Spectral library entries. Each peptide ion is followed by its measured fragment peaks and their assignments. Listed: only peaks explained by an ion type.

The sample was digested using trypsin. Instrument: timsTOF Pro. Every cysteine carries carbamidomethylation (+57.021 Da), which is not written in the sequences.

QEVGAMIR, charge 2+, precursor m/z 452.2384
(240.09 3) (b(2)-H2O)
(288.20 3) (y(2))
(419.24 15) (y(3))
(467.23 5) (b(5)-H2O)
(472.27 3) (y(4)-H2O)
(490.28 14) (y(4))
(547.30 100) (y(5))
(598.27 9) (b(6)-H2O)
(646.36 100) (y(6))
(729.37 3) (b(7))
(757.40 9) (y(7)-H2O)
(775.41 19) (y(7))
Estimated probability: 0.99

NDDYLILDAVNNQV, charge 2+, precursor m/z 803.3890
(343.16 6) (y(3)-NH3)
(345.10 34) (b(3))
(360.19 6) (y(3))
(392.18 9) (int(DYL))
(394.13 9) (int(DDY))
(457.21 6) (y(4)-NH3)
(474.23 13) (y(4))
(480.17 19) (a(4))
(490.16 10) (b(4)-H2O)
(508.17 49) (b(4))
(573.30 6) (y(5))
(593.25 24) (a(5))
(603.25 8) (b(5)-H2O)
(604.23 16) (b(5)-NH3)
(621.25 100) (b(5))
(627.31 22) (y(6)-NH3)
(706.34 11) (a(6))
(716.33 6) (b(6)-H2O)
(717.31 30) (b(6)-NH3)
(734.33 66) (b(6))
(742.33 8) (y(7)-NH3)
(759.36 6) (y(7))
(819.42 10) (a(7))
(847.42 15) (b(7))
(855.42 31) (y(8)-NH3)
(872.45 42) (y(8))
(962.44 11) (b(8))
(985.53 10) (y(9))
(1015.47 7) (b(9)-H2O)
(1033.47 9) (b(9))
(1098.60 7) (y(10))
Estimated probability: 0.99

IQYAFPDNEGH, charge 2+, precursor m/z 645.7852
(242.15 7) (b(2))
(342.14 3) (y(3))
(363.17 2) (int(QYA))
(405.21 11) (b(3))
(448.25 2) (a(4))
(456.17 9) (y(4))
(476.24 8) (b(4))
(571.21 6) (y(5))
(595.32 2) (a(5))
(623.31 6) (b(5))
(668.26 100) (y(6))
(797.33 2) (y(7)-H2O)
(815.33 35) (y(7))
(869.33 2) (y(8)-NH3)
(886.36 29) (y(8))
(1032.40 4) (y(9)-NH3)
(1049.43 62) (y(9))
(1159.48 8) (y(10)-H2O)
Estimated probability: 0.99

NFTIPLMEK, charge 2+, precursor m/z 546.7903
(211.14 2) (int(IP))
(234.12 5) (a(2))
(245.09 2) (b(2)-NH3)
(276.15 2) (y(2))
(309.17 1) (y(5)^2)
(342.18 2) (int(PLM))
(345.15 9) (b(3)-H2O)
(363.17 3) (b(3))
(407.20 8) (y(3))
(458.24 4) (b(4)-H2O)
(471.23 10) (int(PLME))
(520.28 6) (y(4))
(599.31 7) (y(5)-H2O)
(617.33 100) (y(5))
(712.40 3) (y(6)-H2O)
(730.42 20) (y(6))
(813.45 4) (y(7)-H2O)
(831.46 57) (y(7))
(978.52 3) (y(8))
Estimated probability: 0.99

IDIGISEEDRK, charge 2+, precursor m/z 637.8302
(229.12 2) (b(2))
(286.14 4) (int(DIG))
(303.21 7) (y(2))
(399.22 11) (b(4))
(418.24 4) (y(3))
(429.71 1) (y(7)-H2O^2)
(467.23 12) (y(8)^2)
(512.31 2) (b(5))
(515.27 2) (y(9)-NH3^2)
(547.28 6) (y(4))
(581.28 6) (y(10)^2)
(659.29 4) (y(5)-NH3)
(676.32 12) (y(5))
(745.34 9) (y(6)-H2O)
(763.35 74) (y(6))
(858.44 1) (y(7)-H2O)
(876.44 18) (y(7))
(915.44 5) (y(8)-H2O)
(933.45 58) (y(8))
(1046.55 90) (y(9))
(1161.57 7) (y(10))
(1274.65 100) (parent)
Estimated probability: 0.99

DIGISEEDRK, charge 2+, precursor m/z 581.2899
(229.12 9) (b(2))
(286.14 12) (b(3))
(373.67 2) (y(6)-NH3^2)
(382.18 8) (y(6)^2)
(458.23 2) (y(8)-H2O^2)
(523.78 2) (y(9)^2)
(547.28 5) (y(4))
(676.32 20) (y(5))
(745.35 6) (y(6)-H2O)
(763.35 100) (y(6))
(876.42 12) (y(7))
(915.45 8) (y(8)-H2O)
(933.46 100) (y(8))
Estimated probability: 0.99